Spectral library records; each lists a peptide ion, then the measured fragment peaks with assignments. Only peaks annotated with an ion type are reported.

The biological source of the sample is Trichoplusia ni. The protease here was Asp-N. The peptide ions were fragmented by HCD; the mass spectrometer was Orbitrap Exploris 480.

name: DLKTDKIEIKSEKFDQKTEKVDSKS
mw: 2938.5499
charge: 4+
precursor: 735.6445
Peak m/z, intensity, label
201.123, 0.881, a2
216.135, 0.469, y2-H2O
321.178, 0.529, y3
436.203, 0.196, y4
458.262, 0.436, b4
566.799, 0.367, y10-NH3 2+
573.288, 0.235, b5
575.309, 0.273, y10 2+
592.850, 0.234, b10 2+
636.371, 0.172, b11 2+
683.376, 0.364, b6-H2O
700.879, 0.155, b12 2+
731.392, 1.000, precursor-NH3 4+
731.643, 0.529, precursor-NH3 4+ isotope
770.404, 0.305, y13 2+
792.421, 0.265, y7
814.466, 0.248, b7
825.924, 0.308, y14-H2O 2+
861.790, 0.522, y22 3+
873.802, 0.264, b22 3+
874.138, 0.503, b22 3+ isotope
878.445, 0.604, y15 2+
893.460, 0.321, y8
895.981, 0.316, b15 2+
904.487, 0.342, y23 3+
943.511, 0.373, b8
1120.103, 0.176, y19 2+
Reliability: 99%

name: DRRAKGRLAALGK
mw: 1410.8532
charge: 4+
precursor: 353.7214
Peak m/z, intensity, label
129.102, 0.685, y1-H2O
130.086, 0.480, y1-NH3
147.113, 0.204, y1
186.124, 0.093, y2-H2O
187.108, 0.077, y2-NH3
204.134, 0.170, y2
214.621, 0.080, b3 2+
280.835, 0.108, b7 3+
317.218, 0.041, y3
324.964, 0.190, y12 4+
325.215, 0.115, y12 4+ isotope
342.209, 0.108, b9 3+
349.218, 0.095, precursor-H2O 4+
349.464, 0.316, precursor-NH3 4+
349.715, 0.248, precursor-NH3 4+ isotope
365.888, 0.444, b10 3+
384.247, 0.093, int RRA
388.254, 0.059, y4
403.583, 0.316, b11 3+
412.236, 0.040, b7-NH3 2+
422.590, 1.000, b12 3+
504.296, 0.115, b9-NH3 2+
539.323, 0.053, b10-H2O 2+
539.815, 0.442, b10-NH3 2+
548.329, 0.090, b10 2+
Reliability: 99%